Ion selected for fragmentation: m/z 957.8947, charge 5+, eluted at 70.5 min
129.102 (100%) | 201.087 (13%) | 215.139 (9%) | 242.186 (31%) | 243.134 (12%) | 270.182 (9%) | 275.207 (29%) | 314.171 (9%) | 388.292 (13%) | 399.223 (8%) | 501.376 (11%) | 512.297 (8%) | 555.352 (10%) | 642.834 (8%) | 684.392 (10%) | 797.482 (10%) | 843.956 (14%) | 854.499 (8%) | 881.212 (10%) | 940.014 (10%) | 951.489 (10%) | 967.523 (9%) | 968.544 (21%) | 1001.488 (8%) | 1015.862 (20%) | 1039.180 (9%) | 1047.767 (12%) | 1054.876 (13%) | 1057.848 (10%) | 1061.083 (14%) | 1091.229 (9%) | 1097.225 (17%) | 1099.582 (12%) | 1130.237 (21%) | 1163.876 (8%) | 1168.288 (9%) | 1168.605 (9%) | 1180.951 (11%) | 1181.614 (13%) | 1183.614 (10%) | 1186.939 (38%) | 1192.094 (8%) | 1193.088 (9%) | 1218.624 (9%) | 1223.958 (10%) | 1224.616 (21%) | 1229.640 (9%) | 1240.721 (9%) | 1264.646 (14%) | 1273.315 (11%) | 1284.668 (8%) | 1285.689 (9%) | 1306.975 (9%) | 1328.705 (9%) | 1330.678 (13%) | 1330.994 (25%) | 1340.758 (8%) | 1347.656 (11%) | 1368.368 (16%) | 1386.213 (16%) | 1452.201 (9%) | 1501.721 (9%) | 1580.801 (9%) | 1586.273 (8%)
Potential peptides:
1) LKLEAELGNMQGLVEDFKNKYEDEINKRTEMENEFVLIKK - 99%
Modifications: none
Calculated monoisotopic mass: 4784.4405 Da
Precursor error: -0.7 ppm
Explained intensity: 54%
Bonds covered: 20 of 39
Neutral mass: 4784.437 Da
Identified fragments:
m/z 275.207: y2 +KK
m/z 388.292: y3 +I
m/z 501.376: y4 +L
m/z 940.014: y15++
m/z 1061.083: y17++ +EI
m/z 1264.646: y20++ +YED
m/z 1328.705: y21++ +K
m/z 1015.862: y24+++ +FKN
m/z 1580.801: y25++ +D
m/z 1097.225: y26+++ +E
m/z 1130.237: y27+++ +V
m/z 1186.939: y29+++ +GL
m/z 1229.640: y30+++ +Q
m/z 1273.315: y31+++ +M
m/z 242.186: b2 +LK
m/z 555.352: b5 +LEA
m/z 684.392: b6 +E
m/z 797.482: b7 +L
m/z 854.499: b8 +G
m/z 968.544: b9 +N
m/z 1099.582: b10 +M
m/z 1284.668: b12 +QG
m/z 642.834: b12++
m/z 129.102: y1-H2O
m/z 270.182: int(GLV)
m/z 314.171: int(LEA)
m/z 399.223: int(GLVE)

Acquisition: The sample was taken from Homo sapiens. The sample: clinical group: histologically normal; time: fetal; material: ovary; extract: basic reversed-phase peptide fractionation; method: basic reversed-phase fractionation, LTQ Orbitrap Elite; fraction: 01. Peptides were produced with trypsin as the protease. Fragmentation method: HCD.